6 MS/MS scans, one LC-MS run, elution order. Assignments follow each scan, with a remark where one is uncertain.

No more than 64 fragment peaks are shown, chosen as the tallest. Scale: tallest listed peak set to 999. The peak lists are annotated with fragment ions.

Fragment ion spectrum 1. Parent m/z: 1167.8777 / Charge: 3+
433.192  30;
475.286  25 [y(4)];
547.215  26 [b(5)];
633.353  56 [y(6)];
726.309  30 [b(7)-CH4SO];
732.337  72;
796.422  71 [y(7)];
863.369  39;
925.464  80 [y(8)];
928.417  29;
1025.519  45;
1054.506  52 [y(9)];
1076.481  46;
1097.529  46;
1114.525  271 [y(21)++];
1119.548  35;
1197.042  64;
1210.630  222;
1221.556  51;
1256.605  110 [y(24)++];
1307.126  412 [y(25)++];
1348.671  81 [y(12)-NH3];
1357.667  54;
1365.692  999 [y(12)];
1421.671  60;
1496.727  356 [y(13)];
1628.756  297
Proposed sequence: M[Oxidation]VGENNEVTANVGGGSSSNK[Carbamidomethyl]MPTLEEYGTNLTK - 35%; alternatively other - 65%

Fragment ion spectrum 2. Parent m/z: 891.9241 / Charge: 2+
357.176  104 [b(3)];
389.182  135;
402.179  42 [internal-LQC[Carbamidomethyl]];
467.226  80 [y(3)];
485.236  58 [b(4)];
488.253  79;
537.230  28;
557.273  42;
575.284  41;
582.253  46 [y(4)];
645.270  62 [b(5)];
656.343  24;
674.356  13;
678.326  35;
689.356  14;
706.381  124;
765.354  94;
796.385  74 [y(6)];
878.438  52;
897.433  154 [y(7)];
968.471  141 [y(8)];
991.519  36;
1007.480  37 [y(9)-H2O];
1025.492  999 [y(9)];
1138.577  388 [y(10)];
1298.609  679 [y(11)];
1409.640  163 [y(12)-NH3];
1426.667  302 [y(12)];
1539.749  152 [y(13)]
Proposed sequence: [Carbamidomethyl]-GELQC[Carbamidomethyl]IGATTLDEYR - 30%; alternatively [Carbamidomethyl]-GELQC[Carbamidomethyl]IGATTIDEYR - 30%; alternatively GE[Carbamidomethyl]LQC[Carbamidomethyl]IGATTLDEYR - 10%; alternatively other - 30%

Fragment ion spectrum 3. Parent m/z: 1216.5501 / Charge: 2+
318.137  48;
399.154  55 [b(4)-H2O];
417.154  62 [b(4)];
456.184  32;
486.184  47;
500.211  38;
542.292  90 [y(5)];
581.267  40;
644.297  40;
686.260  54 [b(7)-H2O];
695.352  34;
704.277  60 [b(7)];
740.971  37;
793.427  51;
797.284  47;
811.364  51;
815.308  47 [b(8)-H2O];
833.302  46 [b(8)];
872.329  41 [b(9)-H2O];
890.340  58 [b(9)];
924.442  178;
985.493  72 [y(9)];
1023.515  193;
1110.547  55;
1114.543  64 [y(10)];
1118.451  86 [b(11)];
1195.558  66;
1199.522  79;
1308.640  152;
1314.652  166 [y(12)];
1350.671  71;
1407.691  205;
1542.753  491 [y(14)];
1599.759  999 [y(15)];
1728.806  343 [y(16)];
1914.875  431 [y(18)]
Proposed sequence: AESETGEEGPMVTESDIQHIVSS - 90%
Specificity: one end was not made by the enzyme

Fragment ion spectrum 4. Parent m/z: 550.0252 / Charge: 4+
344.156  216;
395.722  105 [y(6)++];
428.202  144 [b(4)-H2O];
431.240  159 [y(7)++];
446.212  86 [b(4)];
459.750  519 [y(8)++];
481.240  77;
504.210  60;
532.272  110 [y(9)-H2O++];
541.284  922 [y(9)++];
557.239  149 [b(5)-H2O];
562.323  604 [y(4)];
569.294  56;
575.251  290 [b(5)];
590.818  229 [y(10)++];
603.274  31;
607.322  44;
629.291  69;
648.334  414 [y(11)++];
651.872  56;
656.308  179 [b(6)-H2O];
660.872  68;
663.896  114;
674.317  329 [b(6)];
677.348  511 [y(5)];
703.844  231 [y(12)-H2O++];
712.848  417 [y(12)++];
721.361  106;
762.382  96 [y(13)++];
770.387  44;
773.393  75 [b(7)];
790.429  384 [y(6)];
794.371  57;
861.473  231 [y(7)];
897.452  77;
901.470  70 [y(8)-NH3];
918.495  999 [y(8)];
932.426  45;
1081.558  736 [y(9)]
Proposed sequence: AC[Propionamide]TVEVVEDVYGAIDHIHR - 70%; alternatively other - 30%

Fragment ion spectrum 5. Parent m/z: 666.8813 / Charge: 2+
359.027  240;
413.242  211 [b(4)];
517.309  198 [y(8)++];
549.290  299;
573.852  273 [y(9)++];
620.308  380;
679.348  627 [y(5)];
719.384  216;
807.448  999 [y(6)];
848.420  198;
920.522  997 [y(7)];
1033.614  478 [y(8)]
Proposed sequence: ADILLKEVFER - 99%
Specificity: one end was not made by the enzyme

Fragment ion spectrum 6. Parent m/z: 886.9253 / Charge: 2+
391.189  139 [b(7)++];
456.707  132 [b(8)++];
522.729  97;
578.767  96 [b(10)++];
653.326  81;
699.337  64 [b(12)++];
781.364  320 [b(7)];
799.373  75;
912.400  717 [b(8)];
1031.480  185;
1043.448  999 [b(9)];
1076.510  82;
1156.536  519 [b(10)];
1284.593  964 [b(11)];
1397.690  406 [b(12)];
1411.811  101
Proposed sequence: AHPDVFNMMLQILED - 90%
Specificity: one end was not made by the enzyme

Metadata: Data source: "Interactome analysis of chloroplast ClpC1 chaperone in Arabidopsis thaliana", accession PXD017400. Derived from Arabidopsis thaliana. The sample: material: rosette leaf, StrepTactin affinity eluate. Cleavage enzyme: trypsin. Data acquired on Q Exactive.